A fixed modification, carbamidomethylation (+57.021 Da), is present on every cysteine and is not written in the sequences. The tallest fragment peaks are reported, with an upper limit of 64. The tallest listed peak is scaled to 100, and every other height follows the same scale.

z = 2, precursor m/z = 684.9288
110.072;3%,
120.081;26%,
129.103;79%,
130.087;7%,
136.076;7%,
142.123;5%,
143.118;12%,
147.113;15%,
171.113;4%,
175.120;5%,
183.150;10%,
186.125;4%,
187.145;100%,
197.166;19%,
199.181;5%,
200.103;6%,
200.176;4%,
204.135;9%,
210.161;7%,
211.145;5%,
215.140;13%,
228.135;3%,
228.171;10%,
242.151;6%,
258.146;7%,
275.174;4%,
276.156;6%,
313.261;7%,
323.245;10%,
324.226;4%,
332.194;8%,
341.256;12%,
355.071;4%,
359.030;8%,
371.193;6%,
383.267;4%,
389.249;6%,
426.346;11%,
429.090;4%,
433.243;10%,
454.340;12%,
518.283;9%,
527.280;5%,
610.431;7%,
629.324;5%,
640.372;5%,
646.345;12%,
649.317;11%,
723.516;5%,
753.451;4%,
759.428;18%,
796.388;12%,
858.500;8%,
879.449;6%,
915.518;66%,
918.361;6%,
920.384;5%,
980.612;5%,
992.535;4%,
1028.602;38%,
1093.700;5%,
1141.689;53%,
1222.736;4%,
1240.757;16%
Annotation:
m/z 129.103: y(1)-18
m/z 130.087: y(1)-17
m/z 143.118: LG-28 internal
m/z 147.113: y(1)
m/z 171.113: LG internal
m/z 200.176: a(2)
m/z 210.161: b(2)-18
m/z 211.145: b(2)-17
m/z 228.171: b(2)
m/z 242.151: IQ internal
m/z 258.146: y(2)-18
m/z 276.156: y(2)
m/z 313.261: a(3)
m/z 323.245: b(3)-18
m/z 324.226: b(3)-17
m/z 341.256: b(3)
m/z 371.193: IQE internal
m/z 383.267: VLLG internal
m/z 426.346: a(4)
m/z 454.340: b(4)
m/z 518.283: y(4)
m/z 610.431: b(6)
m/z 646.345: y(5)
m/z 723.516: b(7)
m/z 759.428: y(6)
m/z 858.500: y(7)
m/z 915.518: y(8)
m/z 980.612: b(9)
m/z 1028.602: y(9)
m/z 1093.700: b(10)
m/z 1141.689: y(10)
m/z 1222.736: b(11)
m/z 1240.757: y(11)
Match: KVLLGVIQELEK (0.99)
Chemical formula: C63H113N15O18
Precursor mass error: +3.1 ppm
Intensity explained: 59%
Cleavages seen: 11 of 11
Taxon: Homo sapiens
Order not shown by the fragments: none

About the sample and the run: This sample is of Homo sapiens origin. For these spectra the fragmentation method was HCD.